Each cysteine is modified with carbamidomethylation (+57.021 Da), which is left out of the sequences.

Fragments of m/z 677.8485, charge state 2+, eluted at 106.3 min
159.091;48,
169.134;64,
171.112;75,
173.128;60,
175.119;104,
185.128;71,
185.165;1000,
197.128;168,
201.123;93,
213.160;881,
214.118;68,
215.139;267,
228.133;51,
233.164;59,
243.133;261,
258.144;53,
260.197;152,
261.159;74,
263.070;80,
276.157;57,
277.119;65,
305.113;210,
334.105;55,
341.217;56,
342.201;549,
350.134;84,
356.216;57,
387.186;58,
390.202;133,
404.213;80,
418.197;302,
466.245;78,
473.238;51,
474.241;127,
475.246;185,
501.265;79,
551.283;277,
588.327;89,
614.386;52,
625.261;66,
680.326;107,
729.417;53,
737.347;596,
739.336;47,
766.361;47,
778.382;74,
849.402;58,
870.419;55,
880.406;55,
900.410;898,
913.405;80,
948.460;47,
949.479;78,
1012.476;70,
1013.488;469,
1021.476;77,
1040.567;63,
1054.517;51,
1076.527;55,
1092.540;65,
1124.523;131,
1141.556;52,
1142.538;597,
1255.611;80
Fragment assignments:
  276.157 y2 +EK
  404.213 y3 +Q
  551.283 y4 +F
  680.326 y5 +E
  737.347 y6 +G
  900.410 y7 +Y
  1013.488 y8 +I
  1142.538 y9 +E
  1255.611 y10 +L
  213.160 b2 +VL
  342.201 b3 +E
  258.144 y2-H2O
  387.186 y3-NH3
  1124.523 y9-H2O
  185.165 a2
  215.139 int(LE-CO)
  243.133 int(LE)
  277.119 int(EF)
  350.134 int(YGE)
  356.216 int(LEI)
Putative IDs:
* VLEIYGEFQEK | 0.99
Molecular formula: C63H95N13O20; Calculated monoisotopic mass: 1353.6816 Da; Source protein: Probable inorganic carbon transporter subunit DabA (dabA, O67026); Residues: 394-404; Taxon: Aquifex aeolicus; Neutral mass: 1353.682 Da

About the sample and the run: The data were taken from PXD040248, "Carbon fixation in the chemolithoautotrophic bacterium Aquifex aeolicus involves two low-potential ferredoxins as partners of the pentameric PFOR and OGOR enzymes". Material from Aquifex aeolicus was analysed. Sample details: strain: VF5; material: cells; medium: SME mineral medium with thiosulfate under H2/CO2; time: late exponential phase; extract: total protein extract (5% SDS), S-Trap digestion. Proteins were proteolysed with trypsin. Recorded with HCD fragmentation (instrument: Q Exactive).